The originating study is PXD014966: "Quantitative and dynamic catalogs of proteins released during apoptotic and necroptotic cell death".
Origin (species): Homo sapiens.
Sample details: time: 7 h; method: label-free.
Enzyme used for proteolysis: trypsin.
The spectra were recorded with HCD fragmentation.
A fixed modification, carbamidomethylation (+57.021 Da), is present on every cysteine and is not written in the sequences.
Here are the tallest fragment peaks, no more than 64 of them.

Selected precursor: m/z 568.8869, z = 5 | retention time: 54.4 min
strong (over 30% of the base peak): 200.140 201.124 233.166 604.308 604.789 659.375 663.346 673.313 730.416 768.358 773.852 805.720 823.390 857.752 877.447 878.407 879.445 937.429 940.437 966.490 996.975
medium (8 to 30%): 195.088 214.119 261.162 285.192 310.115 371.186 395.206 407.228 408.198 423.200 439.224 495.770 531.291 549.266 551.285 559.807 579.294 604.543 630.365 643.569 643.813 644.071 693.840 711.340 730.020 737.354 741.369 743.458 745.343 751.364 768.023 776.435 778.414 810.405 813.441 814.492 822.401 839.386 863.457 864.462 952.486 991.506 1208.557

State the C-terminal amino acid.
Arginine, R.

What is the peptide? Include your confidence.
IGVGVIDGHIYAVGGSHGCIHHNSVER
Certainty: 99%

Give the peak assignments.
940.437: y17^2
773.852: y14^2
604.789: y10^2
823.390: y15^2
857.752: y24^3
996.975: y18^2
805.720: y22^3
768.358: y21^3+i
673.313: y11^2
604.308: y5
371.186: y6^2
741.369: y6
423.200: internal IDGH
768.023: y21^3
745.343: y13^2
310.115: internal DGH
1208.557: y10
991.506: y8
214.119: internal GVG
549.266: y15^3

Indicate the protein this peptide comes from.
Kelch-like ECH-associated protein 1 (KEAP1, Q14145), residues 416 to 442.